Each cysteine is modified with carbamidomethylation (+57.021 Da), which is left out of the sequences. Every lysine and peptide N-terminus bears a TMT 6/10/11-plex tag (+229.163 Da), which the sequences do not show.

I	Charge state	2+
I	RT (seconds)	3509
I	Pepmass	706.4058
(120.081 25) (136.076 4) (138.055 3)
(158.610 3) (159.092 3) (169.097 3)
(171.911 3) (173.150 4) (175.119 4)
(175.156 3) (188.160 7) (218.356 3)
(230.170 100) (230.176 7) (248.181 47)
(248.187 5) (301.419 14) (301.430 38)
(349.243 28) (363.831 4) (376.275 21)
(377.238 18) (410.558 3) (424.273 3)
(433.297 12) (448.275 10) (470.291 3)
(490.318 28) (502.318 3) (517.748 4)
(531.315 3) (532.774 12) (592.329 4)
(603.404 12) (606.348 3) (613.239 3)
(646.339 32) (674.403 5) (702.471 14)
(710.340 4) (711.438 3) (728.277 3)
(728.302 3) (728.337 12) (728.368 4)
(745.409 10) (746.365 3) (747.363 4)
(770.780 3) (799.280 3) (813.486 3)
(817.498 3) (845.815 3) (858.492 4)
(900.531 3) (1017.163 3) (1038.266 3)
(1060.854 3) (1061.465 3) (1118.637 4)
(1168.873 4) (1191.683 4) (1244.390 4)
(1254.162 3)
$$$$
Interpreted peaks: y1 (376.275), y2 (433.297), y3 (490.318), y4 (603.404), y5 (702.471), y6 (817.498), b1 (377.238), b2 (448.275), b4 (710.340), y7-CH4SO (900.531), b3-CH4SO (531.315), b4-CH4SO (646.339), b5-CH4SO (745.409), b6-CH4SO (858.492), a1 (349.243), prec-CH4SO 2+ (674.403), imm F (120.081), tag ion (230.170)
Match: FAM(+15.99)DVIGGK
Estimated confidence: 0.99
Molecular formula: C58[13C]8H108N12[15N]2O17S; Bonds covered: 8 of 8; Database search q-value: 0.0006; Source protein: Tyrosine-protein phosphatase non-receptor type 23 (Ptpn23, Q6PB44); Organism: Mus musculus; Measured neutral mass: 1410.797 Da; Order not fixed by the main ion series: none

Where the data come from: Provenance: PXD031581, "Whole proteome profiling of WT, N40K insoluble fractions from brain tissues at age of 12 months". Taxon: Mus musculus. Conditions of this sample: run type: fraction series; material: hippocampus; time: 12 months of age; extract: RIPA-insoluble fraction (8 M urea, 2% SDS); tmt mix: wild type and N40K transgenic; fraction: 28. Peptides were generated by digestion with trypsin. For these measurements the instrument was Q Exactive HF and fragmentation was done by HCD.